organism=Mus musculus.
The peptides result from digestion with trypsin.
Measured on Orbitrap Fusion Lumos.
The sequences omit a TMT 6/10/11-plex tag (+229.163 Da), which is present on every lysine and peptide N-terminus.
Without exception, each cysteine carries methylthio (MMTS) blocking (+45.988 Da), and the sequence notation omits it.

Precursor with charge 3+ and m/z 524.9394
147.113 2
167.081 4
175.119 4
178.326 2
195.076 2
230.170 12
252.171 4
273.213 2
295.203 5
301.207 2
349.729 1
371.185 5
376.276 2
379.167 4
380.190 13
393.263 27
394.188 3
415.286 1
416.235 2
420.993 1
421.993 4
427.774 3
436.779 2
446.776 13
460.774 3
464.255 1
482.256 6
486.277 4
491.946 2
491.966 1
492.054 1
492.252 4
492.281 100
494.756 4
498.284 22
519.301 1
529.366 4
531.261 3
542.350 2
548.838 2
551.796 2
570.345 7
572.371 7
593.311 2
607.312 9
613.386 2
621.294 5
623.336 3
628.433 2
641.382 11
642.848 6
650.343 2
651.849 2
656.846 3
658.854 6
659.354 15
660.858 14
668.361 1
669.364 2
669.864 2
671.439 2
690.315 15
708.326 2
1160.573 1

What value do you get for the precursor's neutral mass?
1571.796 Da, i.e. (m/z − 1.00728) × 3.

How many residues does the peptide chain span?
The peptide has 9 residues.

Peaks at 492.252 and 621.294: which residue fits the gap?
The gap equals 129.042 and corresponds to glutamate (E), which has a residue mass of 129.043.

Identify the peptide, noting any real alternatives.
CLES[Phospho]PVGKR [99%]

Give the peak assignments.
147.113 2 ?
167.081 4 ?
175.119 4 y1+
178.326 2 ?
195.076 2 ?
230.170 12 cleaved tag
252.171 4 ?
273.213 2 ?
295.203 5 y3++
301.207 2 ?
349.729 1 ?
371.185 5 ?
376.276 2 ?
379.167 4 b1+
380.190 13 ?
393.263 27 y5++
394.188 3 ?
415.286 1 int(GK)
416.235 2 ?
420.993 1 ?
421.993 4 ?
427.774 3 y6-H3PO4++
436.779 2 ?
446.776 13 ?
460.774 3 ?
464.255 1 a2+
482.256 6 ?
486.277 4 ?
491.946 2 ?
491.966 1 ?
492.054 1 ?
492.252 4 b2+
492.281 100 prec-H3PO4+++
494.756 4 ?
498.284 22 ?
519.301 1 ?
529.366 4 ?
531.261 3 ?
542.350 2 ?
548.838 2 y8-H3PO4++
551.796 2 ?
570.345 7 ?
572.371 7 y3-NH3+
593.311 2 ?
607.312 9 ?
613.386 2 ?
621.294 5 b3+
623.336 3 ?
628.433 2 ?
641.382 11 ?
642.848 6 ?
650.343 2 ?
651.849 2 ?
656.846 3 ?
658.854 6 ?
659.354 15 ?
660.858 14 ?
668.361 1 ?
669.364 2 ?
669.864 2 ?
671.439 2 y4-NH3+
690.315 15 b4-H3PO4+
708.326 2 ?
1160.573 1 ?

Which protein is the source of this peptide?
Casein kinase I isoform alpha (Csnk1a1, E9Q3W1), residues 153 to 161.

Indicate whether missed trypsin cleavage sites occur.
1 in total, after K8.

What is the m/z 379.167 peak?
That peak, m/z 379.167, is b1+: the first residue (C), charge 1+.

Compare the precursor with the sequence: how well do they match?
The calculated m/z is 524.9396, so the error is -0.4 ppm.